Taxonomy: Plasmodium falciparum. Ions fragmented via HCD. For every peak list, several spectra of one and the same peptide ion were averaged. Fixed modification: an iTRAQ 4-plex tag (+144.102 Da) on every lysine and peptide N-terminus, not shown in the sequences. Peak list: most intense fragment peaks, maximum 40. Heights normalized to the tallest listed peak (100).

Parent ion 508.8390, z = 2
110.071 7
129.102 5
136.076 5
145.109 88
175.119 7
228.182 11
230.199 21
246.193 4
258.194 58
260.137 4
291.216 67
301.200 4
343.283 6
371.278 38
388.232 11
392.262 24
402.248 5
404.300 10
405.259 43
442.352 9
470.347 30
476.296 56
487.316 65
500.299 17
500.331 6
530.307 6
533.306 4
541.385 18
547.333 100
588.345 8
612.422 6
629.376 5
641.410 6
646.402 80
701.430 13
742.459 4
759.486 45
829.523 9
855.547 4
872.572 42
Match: LIVAANK [secure, 99%]
Formula: C41[13C]6H85N11[15N]2O11; Calculated monoisotopic mass: 1015.6634 Da
Fragment annotation:
110.071 7 unknown
129.102 5 unknown
136.076 5 unknown
145.109 88 cleaved tag
175.119 7 unknown
228.182 11 unknown
230.199 21 a(1)
246.193 4 unknown
258.194 58 b(1)
260.137 4 unknown
291.216 67 y(1)
301.200 4 unknown
343.283 6 a(2)
371.278 38 b(2)
388.232 11 y(2)-NH3
392.262 24 unknown
402.248 5 unknown
404.300 10 unknown
405.259 43 y(2)
442.352 9 a(3)
470.347 30 b(3)
476.296 56 y(3)
487.316 65 unknown
500.299 17 unknown
500.331 6 precursor-NH3++
530.307 6 y(4)-NH3
533.306 4 unknown
541.385 18 b(4)
547.333 100 y(4)
588.345 8 unknown
612.422 6 b(5)
629.376 5 y(5)-NH3
641.410 6 unknown
646.402 80 y(5)
701.430 13 unknown
742.459 4 y(6)-NH3
759.486 45 y(6)
829.523 9 unknown
855.547 4 unknown
872.572 42 unknown